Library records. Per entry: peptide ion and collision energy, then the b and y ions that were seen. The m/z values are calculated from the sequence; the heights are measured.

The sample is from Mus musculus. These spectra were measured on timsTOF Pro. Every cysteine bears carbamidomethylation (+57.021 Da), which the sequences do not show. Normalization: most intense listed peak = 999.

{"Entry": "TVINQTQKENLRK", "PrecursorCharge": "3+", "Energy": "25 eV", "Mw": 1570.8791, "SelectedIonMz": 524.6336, "moz": [416.298,458.272,508.796,572.825,629.847,657.357,659.383,686.389,785.415,787.478,915.537,1016.585], "y": [149,236,234,135,200,231,166,999,25,107,93,104], "assignment": ["y(3)","y(7)^2+","y(8)^2+","y(9)^2+","y(10)^2+","b(6)","y(5)","y(11)^2+","b(7)","y(6)","y(7)","y(8)"]}

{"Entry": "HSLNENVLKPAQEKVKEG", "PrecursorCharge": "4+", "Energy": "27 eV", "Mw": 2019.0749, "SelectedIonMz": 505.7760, "moz": [333.177,338.182,348.159,432.245,452.225,454.235,493.269,557.317,560.340,581.268,613.859,663.393,689.383,695.311,784.936,794.379,817.441,841.957,844.460,888.479,907.463,985.531], "y": [544,755,73,447,154,439,723,674,520,577,682,763,179,999,106,73,333,495,634,503,171,349], "assignment": ["y(3)","b(3)","b(6)^2+","y(4)","b(4)","b(8)^2+","y(9)^2+","y(10)^2+","y(5)","b(5)","y(11)^2+","y(12)^2+","y(6)","b(6)","y(14)^2+","b(7)","y(7)","y(15)^2+","b(15)^2+","y(8)","b(8)","y(9)"]}

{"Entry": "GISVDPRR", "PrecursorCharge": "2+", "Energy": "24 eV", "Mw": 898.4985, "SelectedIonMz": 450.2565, "moz": [357.213,428.273,472.240,543.300,569.293,642.368,725.394,729.400], "y": [237,876,999,124,93,937,93,711], "assignment": ["b(4)","y(3)","b(5)","y(4)","b(6)","y(5)","b(7)","y(6)"]}

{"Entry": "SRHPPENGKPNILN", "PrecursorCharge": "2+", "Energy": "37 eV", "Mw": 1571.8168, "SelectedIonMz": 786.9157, "moz": [381.199,478.252,570.325,704.347,755.441,818.390,869.484,875.412,1003.507], "y": [685,490,999,460,901,186,206,235,255], "assignment": ["b(3)","b(4)","y(5)","b(6)","y(7)","b(7)","y(8)","b(8)","b(9)"]}

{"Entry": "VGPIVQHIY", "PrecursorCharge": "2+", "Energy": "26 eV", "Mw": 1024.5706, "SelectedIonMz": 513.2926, "moz": [295.165,367.234,432.224,466.302,560.283,594.361,659.351,731.420,772.435,844.504,869.488,926.509], "y": [242,311,525,177,651,51,971,228,446,84,297,999], "assignment": ["y(2)","b(4)","y(3)","b(5)","y(4)","b(6)","y(5)","b(7)","y(6)","b(8)","y(7)","y(8)"]}

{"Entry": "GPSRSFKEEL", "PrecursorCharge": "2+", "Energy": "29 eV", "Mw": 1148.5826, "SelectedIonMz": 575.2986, "moz": [390.187,398.215,485.247,518.282,632.315,760.410,889.453,995.516,1018.495], "y": [294,529,294,999,568,979,783,98,401], "assignment": ["y(3)","b(4)","b(5)","y(4)","b(6)","b(7)","b(8)","y(8)","b(9)"]}

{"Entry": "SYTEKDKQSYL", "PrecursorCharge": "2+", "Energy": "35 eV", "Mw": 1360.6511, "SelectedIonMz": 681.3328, "moz": [295.165,352.150,481.193,510.256,638.351,724.315,753.378,852.410,881.473,980.468,1010.515,1067.500], "y": [112,999,741,292,561,247,808,763,494,786,595,629], "assignment": ["y(2)","b(3)","b(4)","y(4)","y(5)","b(6)","y(6)","b(7)","y(7)","b(8)","y(8)","b(9)"]}